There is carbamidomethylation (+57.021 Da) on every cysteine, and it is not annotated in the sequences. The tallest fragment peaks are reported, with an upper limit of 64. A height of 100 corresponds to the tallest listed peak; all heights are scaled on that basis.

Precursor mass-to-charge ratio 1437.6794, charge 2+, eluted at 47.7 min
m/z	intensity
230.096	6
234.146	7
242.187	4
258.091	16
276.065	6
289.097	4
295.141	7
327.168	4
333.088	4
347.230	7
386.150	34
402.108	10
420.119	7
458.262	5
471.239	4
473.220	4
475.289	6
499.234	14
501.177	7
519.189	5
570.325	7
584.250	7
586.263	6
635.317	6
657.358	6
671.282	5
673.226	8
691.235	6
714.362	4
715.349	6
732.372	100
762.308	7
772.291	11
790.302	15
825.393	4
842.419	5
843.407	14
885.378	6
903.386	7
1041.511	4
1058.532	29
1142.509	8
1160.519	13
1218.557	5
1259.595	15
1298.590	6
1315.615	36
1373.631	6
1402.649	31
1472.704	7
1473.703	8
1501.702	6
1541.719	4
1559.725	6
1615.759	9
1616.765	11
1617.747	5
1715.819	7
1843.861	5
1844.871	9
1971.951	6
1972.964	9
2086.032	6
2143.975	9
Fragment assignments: [(230.096, "PC-CO internal"), (234.146, "y2"), (242.187, "IK internal"), (258.091, "PC internal"), (276.065, "b2"), (289.097, "CQ internal"), (327.168, "PTQ internal"), (333.088, "b3"), (347.230, "y3"), (386.150, "QPC internal"), (402.108, "b4-H2O"), (420.119, "b4"), (458.262, "y4-NH3"), (475.289, "y4"), (499.234, "PCQL internal"), (501.177, "b5-H2O"), (519.189, "b5"), (584.250, "PCPTQ internal"), (586.263, "PCQLS internal"), (635.317, "y5"), (673.226, "b7-H2O"), (691.235, "b7"), (714.362, "y6-H2O"), (715.349, "y6-NH3"), (732.372, "y6"), (762.308, "a8"), (772.291, "b8-H2O"), (790.302, "b8"), (842.419, "y7-H2O"), (843.407, "y7-NH3"), (885.378, "b9-H2O"), (903.386, "b9"), (1041.511, "y9-NH3"), (1058.532, "y9"), (1142.509, "b11-H2O"), (1160.519, "b11"), (1218.557, "y10"), (1259.595, "b12"), (1298.590, "y11-NH3"), (1315.615, "y11"), (1373.631, "b13"), (1402.649, "y12"), (1472.704, "b14"), (1473.703, "b14 isotope"), (1501.702, "y13"), (1541.719, "b15-H2O"), (1559.725, "b15"), (1615.759, "y14"), (1616.765, "y14 isotope"), (1843.861, "y16"), (1844.871, "y16 isotope"), (1971.951, "y17"), (1972.964, "y17 isotope")]
Assignment: DCGSVDGVIKEVNVSPCPTQPCQLSK [99%]
Explained intensity: 90% | Cleavages seen: 20 of 25 | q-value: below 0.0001 | Source protein: NPC intracellular cholesterol transporter 2 (NPC2, P61916) | Protein positions: 26-51 | Species: Homo sapiens | Neutral mass: 2873.344 Da

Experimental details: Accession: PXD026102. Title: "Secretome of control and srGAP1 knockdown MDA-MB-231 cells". This one is from Homo sapiens. The protease here was trypsin. The measurements were made on Q Exactive HF.